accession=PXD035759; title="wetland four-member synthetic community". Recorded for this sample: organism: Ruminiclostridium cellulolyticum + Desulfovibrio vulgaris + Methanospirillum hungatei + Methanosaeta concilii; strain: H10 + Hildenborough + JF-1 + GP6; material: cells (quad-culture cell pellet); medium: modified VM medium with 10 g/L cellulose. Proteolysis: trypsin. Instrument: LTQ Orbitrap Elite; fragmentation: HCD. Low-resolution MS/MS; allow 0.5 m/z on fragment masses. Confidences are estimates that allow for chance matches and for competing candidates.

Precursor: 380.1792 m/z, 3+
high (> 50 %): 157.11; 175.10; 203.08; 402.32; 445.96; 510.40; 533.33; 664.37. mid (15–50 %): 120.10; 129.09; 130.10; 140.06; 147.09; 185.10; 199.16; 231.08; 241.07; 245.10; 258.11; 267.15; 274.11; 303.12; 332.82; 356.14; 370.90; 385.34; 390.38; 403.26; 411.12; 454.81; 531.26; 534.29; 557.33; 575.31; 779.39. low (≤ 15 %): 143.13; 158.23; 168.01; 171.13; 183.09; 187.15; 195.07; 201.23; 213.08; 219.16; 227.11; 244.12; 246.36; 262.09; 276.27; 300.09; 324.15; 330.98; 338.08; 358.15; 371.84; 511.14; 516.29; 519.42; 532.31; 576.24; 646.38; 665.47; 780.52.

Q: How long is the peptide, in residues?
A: 9 amino acid residues.

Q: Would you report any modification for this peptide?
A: No modifications to list.

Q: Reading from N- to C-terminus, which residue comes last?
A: R = arginine.

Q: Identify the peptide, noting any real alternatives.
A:
1. TEEDMMKVR: firm, 99%

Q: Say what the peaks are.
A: 175.10: y1, 274.11: y2, 402.32: y3, 533.33: y4, 267.15: y4++, 664.37: y5, 332.82: y5++, 779.39: y6, 390.38: y6++, 454.81: y7++, 519.42: y8++, 231.08: b2, 157.11: y1-H2O, 213.08: b2-H2O, 203.08: a2, 403.26: y3 M+1, 534.29: y4 M+1, 665.47: y5 M+1, 780.52: y6 M+1

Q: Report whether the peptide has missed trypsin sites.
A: 1 in total, after K7.

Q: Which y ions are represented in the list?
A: y1, y2, y3, y4, y5, y6, y7 and y8.

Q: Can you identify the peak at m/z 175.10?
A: The peak at m/z 175.10 is assigned to y1, which represents the last residue (R), charge 1+.

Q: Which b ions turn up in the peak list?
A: b2.